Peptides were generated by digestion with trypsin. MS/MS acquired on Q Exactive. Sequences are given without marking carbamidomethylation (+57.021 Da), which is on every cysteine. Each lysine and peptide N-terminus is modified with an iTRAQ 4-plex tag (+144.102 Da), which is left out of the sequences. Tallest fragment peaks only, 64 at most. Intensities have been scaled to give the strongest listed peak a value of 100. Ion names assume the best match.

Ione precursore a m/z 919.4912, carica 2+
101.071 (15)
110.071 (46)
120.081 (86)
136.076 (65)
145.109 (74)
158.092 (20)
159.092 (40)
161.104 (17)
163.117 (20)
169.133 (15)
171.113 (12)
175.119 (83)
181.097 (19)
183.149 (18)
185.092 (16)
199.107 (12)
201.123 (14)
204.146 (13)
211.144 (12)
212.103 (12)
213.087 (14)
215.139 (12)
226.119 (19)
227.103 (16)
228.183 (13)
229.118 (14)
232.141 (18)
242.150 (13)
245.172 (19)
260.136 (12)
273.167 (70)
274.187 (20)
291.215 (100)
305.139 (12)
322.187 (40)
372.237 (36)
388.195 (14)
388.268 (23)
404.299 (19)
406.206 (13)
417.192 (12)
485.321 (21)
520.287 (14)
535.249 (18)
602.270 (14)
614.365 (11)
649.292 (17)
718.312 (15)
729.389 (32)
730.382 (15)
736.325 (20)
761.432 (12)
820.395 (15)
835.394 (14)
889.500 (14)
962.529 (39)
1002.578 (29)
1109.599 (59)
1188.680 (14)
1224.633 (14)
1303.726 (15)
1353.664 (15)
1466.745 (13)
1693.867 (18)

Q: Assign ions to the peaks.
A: 101.071 = immonium Q, 120.081 = immonium F, 145.109 = tag ion, 158.092 = y1-NH3+, 175.119 = y1+, 245.172 = a1+, 273.167 = b1+, 322.187 = y2+, 372.237 = b2+, 485.321 = b3+, 614.365 = b4+, 729.389 = b5+, 962.529 = y8+, 1109.599 = y9+, 1224.633 = y10+, 1353.664 = y11+, 1466.745 = y12+

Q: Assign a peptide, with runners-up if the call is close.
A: QVLEDFPTISLEFR
ID confidence: confident, 99%
Other possibilities: none in contention

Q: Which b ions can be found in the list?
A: b1, b2, b3, b4 and b5.

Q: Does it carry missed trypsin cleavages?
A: None.

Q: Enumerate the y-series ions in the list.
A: y1, y2, y8, y9, y10, y11 and y12.

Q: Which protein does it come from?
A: Squalene synthase (Fdft1, P53798), residues 120 to 133; the same sequence is also encoded elsewhere (other genes: 1).